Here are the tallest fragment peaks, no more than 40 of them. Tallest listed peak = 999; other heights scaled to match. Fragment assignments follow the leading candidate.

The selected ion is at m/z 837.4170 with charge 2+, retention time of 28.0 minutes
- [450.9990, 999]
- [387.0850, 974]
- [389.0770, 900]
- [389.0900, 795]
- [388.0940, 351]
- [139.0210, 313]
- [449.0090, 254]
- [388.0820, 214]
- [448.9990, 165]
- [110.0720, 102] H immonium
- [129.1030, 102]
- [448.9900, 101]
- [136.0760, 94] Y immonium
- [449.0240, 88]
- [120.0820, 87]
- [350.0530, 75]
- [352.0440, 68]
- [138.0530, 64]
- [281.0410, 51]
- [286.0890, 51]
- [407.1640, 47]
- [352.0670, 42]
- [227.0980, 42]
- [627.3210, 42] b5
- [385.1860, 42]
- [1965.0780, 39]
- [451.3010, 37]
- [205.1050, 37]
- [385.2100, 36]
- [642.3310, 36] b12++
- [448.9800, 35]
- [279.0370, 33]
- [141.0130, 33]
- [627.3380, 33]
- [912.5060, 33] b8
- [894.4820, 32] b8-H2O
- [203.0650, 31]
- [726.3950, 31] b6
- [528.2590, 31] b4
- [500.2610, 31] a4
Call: YINHVVSVAGWGISDG
Probability correct: 90%
PTMs: none
Formula: C76H112N20O23
Error: -0.9 ppm
Share of listed intensity explained: 7%
Backbone bonds with an ion: 5 of 15
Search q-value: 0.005
Source protein: Cathepsin Z (CTSZ, Q9UBR2)
Taxon: Homo sapiens
Observed mass: 1672.819 Da

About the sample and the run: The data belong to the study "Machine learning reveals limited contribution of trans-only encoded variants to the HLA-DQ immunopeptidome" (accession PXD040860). The origin of the sample is Homo sapiens. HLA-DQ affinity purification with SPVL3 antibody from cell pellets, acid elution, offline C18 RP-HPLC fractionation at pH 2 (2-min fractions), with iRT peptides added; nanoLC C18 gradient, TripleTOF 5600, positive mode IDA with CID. Conditions of this sample: run type: fraction series; strain: IHW09052; material: HLA-homozygous B lymphoblastoid cells; medium: RPMI with 15% fetal bovine serum and sodium pyruvate; extract: HLA-DQ-bound peptides (SPVL3 antibody affinity eluate); fraction: RP-HPLC fraction 24. Enzyme: none (no digestion step). These spectra were measured on TripleTOF 5600.